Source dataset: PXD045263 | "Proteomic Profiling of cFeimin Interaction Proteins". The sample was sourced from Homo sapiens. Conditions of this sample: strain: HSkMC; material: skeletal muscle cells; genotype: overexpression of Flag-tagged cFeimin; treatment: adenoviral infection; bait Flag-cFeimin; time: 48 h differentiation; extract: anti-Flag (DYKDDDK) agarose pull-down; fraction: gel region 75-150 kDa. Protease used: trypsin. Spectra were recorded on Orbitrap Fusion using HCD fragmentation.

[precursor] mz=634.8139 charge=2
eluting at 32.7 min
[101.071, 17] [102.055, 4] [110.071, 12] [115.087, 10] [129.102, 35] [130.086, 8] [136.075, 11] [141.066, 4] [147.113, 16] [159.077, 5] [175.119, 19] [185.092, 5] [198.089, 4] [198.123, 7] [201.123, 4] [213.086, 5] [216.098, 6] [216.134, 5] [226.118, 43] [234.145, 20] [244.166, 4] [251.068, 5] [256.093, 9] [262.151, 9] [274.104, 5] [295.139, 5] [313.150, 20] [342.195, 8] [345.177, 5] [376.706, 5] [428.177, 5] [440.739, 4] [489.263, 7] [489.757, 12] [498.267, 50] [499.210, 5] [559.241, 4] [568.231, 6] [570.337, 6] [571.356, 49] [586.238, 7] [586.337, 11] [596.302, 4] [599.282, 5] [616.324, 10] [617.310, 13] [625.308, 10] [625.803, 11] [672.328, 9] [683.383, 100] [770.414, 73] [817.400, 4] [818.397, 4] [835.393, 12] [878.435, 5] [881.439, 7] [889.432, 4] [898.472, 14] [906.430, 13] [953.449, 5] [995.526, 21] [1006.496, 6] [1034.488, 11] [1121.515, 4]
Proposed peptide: ASDPQSPPQVSR
Assignment confidence: 0.99
Mods: none | Calculated monoisotopic mass: 1267.6157 Da | Precursor mass error: -1.9 ppm | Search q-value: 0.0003 | Measured neutral mass: 1267.613 Da
Explained peaks: 175.119 y1 | 262.151 y2 | 683.383 y6 | 342.195 y6++ | 770.414 y7 | 898.472 y8 | 995.526 y9 | 498.267 y9++ | 159.077 b2 | 274.104 b3 | 499.210 b5 | 376.706 y7-H2O++ | 881.439 y8-NH3 | 440.739 y8-H2O++ | 489.263 y9-H2O++ | 489.757 y9-NH3++ | 141.066 b2-H2O | 256.093 b3-H2O | 568.231 b6-H2O | 625.803 precursor-H2O++ | 185.092 internal SP | 198.089 internal QS-H2O | 198.123 internal PQ-CO | 213.086 internal DP | 216.098 internal QS | 226.118 internal PQ | 295.139 internal PQS-H2O | 313.150 internal PQS | 428.177 internal SDPQ | 101.071 imm. Q